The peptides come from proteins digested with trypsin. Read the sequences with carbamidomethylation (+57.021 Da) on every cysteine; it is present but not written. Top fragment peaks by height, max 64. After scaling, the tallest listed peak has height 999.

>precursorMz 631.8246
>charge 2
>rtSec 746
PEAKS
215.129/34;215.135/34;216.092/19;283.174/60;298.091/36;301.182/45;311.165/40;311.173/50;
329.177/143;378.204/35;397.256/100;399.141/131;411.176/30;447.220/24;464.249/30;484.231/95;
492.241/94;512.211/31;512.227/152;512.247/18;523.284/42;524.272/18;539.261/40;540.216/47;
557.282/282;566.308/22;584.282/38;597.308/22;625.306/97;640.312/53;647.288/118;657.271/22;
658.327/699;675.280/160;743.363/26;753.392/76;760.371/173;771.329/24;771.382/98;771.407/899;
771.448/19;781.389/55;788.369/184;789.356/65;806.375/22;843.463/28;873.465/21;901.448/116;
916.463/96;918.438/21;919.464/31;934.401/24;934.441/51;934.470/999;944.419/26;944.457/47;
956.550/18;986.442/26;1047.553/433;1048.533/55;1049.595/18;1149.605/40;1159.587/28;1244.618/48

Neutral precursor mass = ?
1261.635 Da, where the mass equals 2 times (m/z − 1.00728).

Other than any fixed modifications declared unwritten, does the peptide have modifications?
No, none.

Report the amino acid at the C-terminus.
That is lysine (K).

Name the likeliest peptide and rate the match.
NTLYITCHLK, probability 99%

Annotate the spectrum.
{"int(TL)": 215.14, "b_2": 216.09, "int(CH)": 298.09, "a_3": 301.18, "b_3-H2O": 311.17, "b_3": 329.18, "y_3": 397.26, "int(TCH)": 399.14, "int(CHL)": 411.18, "b_4": 492.24, "int(ITCH)": 512.23, "y_4": 557.28, "y_5-H2O": 640.31, "y_5": 658.33, "y_6-H2O": 753.39, "y_6": 771.41, "y_7-H2O": 916.46, "y_7": 934.47, "b_8-NH3": 986.44, "y_8": 1047.55}

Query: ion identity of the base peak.
Ion: y_7. m/z: 934.470. Corresponds to the last 7 residues (YITCHLK), charge 1+.

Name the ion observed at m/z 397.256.
m/z 397.256 represents y_3, namely the last 3 residues (HLK), charge 1+.

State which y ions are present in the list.
y3, y4, y5, y6, y7 and y8.